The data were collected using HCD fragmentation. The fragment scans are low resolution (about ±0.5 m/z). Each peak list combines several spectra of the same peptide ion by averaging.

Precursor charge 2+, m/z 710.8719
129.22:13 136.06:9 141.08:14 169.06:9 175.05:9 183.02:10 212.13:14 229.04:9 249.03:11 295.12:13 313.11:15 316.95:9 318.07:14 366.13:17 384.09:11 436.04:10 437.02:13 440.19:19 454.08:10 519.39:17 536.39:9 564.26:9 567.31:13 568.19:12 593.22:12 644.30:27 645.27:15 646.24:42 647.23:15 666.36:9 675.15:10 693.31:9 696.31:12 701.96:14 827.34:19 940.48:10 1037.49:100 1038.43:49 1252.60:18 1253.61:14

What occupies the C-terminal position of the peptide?
Arginine, R.

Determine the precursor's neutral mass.
From (m/z − 1.00728) × 2 we get 1419.729 Da.

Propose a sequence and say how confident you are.
1. APGGTPIMQQPAPR, probability 99%

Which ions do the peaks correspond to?
175.05 y1+; 440.19 y4+; 696.31 y6+; 827.34 y7+; 940.48 y8+; 1037.49 y9+; 519.39 y9++; 1252.60 y12+; 169.06 b2+; 384.09 b5+; 366.13 b5-H2O+; 141.08 a2+; 701.96 precursor-H2O++; 1038.43 y9+ M+1; 1253.61 y12+ M+1

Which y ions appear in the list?
y1, y4, y6, y7, y8, y9 and y12.